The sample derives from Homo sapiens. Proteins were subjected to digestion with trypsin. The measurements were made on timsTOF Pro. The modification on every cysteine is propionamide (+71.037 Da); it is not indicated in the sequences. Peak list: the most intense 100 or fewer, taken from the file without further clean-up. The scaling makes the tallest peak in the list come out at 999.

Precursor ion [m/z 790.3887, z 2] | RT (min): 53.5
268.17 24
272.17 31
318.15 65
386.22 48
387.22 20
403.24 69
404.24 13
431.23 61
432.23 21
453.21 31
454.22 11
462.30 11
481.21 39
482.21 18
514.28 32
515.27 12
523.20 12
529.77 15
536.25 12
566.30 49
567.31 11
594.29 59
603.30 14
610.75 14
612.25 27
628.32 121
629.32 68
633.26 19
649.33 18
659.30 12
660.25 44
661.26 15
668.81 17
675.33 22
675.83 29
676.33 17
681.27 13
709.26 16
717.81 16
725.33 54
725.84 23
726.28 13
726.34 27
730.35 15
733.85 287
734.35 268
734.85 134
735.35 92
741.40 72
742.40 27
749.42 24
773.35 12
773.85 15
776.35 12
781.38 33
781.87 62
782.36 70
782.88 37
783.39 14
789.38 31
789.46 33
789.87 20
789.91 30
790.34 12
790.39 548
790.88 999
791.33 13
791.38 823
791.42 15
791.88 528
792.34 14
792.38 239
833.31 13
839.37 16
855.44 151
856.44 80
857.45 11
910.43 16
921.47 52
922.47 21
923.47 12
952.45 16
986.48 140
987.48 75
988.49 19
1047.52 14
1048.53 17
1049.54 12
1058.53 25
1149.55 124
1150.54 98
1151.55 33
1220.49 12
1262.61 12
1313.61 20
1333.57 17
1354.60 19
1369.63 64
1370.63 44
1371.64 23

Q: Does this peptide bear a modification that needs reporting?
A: No, there is none to report.

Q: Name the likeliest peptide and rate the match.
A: LPGYYMNLNQNPR [confident, 99%]

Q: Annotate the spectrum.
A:
268.17 → b3
272.17 → y2
318.15 → internal PGY
386.22 → y3
387.22 → y3+i
403.24 → a4
404.24 → a4+i
431.23 → b4
432.23 → b4+i
481.21 → internal PGYY
482.21 → internal PGYY+i
514.28 → y4
566.30 → a5
594.29 → b5
612.25 → internal PGYYM
628.32 → y5
629.32 → y5+i
725.33 → b6
726.34 → b6+i
733.85 → y12(2+)
734.35 → y12(2+)+i
734.85 → y12(2+)+2i
735.35 → y12(2+)+3i
741.40 → y6
742.40 → y6+i
781.38 → precursor-H2O(2+)
781.87 → precursor-NH3(2+)
790.39 → precursor(2+)
839.37 → b7
855.44 → y7
856.44 → y7+i
857.45 → y7+2i
952.45 → b8
986.48 → y8
987.48 → y8+i
988.49 → y8+2i
1149.55 → y9
1150.54 → y9+i
1151.55 → y9+2i
1369.63 → y11
1370.63 → y11+i
1371.64 → y11+2i